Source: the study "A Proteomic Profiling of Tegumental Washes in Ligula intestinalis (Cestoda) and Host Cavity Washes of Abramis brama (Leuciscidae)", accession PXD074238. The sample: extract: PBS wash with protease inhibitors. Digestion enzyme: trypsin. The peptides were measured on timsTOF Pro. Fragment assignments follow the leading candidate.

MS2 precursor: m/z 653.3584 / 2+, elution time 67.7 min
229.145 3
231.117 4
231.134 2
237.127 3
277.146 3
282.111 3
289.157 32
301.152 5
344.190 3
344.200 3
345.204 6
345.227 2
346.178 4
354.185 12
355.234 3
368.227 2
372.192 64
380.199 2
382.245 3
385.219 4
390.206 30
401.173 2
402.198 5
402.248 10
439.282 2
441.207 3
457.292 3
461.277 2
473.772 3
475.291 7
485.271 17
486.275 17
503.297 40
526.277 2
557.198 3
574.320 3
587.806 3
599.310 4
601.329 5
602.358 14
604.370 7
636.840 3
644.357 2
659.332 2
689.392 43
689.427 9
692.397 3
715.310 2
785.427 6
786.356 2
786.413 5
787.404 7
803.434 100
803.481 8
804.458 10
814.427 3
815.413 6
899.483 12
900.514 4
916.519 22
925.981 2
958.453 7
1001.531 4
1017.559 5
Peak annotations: none
Putative IDs: no reliable match